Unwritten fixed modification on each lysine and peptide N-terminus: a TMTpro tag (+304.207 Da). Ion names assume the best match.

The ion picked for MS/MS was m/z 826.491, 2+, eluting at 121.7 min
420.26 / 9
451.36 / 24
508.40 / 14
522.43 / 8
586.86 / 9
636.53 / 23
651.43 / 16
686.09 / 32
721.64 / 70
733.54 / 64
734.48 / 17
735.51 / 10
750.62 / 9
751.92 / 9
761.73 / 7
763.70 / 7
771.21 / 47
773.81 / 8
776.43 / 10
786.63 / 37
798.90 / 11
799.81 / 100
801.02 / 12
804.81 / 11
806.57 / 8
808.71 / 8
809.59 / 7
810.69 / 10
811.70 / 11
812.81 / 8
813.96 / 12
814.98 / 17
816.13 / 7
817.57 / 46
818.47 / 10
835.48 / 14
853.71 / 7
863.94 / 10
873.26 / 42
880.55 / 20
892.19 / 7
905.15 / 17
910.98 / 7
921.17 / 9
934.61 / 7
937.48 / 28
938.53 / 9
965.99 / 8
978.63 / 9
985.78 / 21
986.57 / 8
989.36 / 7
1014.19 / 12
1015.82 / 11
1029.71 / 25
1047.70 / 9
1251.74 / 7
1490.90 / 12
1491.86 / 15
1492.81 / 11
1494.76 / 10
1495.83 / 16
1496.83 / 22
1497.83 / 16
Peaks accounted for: 835.48 b(5)+; 934.61 b(6)+; 1029.71 b(7)-H2O+; 1047.70 b(7)+; 1251.74 b(9)+
Proposed peptide: SLNTDVLFGLLR
Estimated confidence: 0.55
Other candidates: ENLRTPWK 0.05
The evidence is split between these peptides.

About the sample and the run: The sample was taken from Homo sapiens. Trypsin digestion with RapiGest, TMTpro 16plex labelling, C18 SPE, Accucore150 column 180 min gradient, Orbitrap Fusion Lumos, MS3 TMT with real-time search. Sample conditions: strain: HEK293T; material: cultured cells; extract: AHA-labelled newly synthesized proteins, streptavidin enrichment. Digested with trypsin. How were the spectra acquired? On Orbitrap Fusion Lumos, using CID. Fragments were measured at unit resolution, so match them within 0.5 m/z.